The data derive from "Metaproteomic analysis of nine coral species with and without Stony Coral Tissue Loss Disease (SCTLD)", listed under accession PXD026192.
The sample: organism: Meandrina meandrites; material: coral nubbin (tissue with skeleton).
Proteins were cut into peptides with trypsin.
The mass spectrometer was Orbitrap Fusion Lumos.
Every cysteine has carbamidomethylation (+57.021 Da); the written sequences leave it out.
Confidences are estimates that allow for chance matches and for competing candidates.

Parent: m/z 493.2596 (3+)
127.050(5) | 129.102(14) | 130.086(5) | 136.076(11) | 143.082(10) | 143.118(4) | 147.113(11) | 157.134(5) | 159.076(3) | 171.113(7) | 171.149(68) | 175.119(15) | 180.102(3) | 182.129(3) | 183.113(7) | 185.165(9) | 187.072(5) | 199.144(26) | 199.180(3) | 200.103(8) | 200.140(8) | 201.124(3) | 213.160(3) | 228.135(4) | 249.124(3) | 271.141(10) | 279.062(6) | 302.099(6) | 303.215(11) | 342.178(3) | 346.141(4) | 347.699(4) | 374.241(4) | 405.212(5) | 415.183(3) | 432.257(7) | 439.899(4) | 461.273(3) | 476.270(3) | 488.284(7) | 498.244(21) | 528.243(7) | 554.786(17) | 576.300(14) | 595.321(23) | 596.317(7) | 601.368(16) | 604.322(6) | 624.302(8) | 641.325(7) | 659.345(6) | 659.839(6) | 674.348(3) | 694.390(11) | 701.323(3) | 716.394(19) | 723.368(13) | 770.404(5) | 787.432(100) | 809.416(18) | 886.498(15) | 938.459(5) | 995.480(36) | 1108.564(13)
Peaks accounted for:
* 995.480 = y8+
* 595.321 = y4+
* 498.244 = y8++
* 809.416 = y6+
* 554.786 = y9++
* 175.119 = y1+
* 1108.564 = y9+
* 136.076 = immonium Y
* 694.390 = y5+
* 303.215 = y2+
* 271.141 = b3+
* 143.082 = b2+
* 432.257 = y3+
* 659.839 = y11-NH3++
* 604.322 = y10++
* 302.099 = internal-GED
* 659.345 = y11-H2O++
* 938.459 = y7+
* 405.212 = y6++
* 347.699 = y5++
* 415.183 = internal-LGED
Assignment: AAQVLGEDVYEKR [99%]
PTMs: none
Formula: C64H104N18O22
Theoretical neutral mass: 1476.7573 Da
Cleavages seen: 11 of 12
Stretches of unproven order: none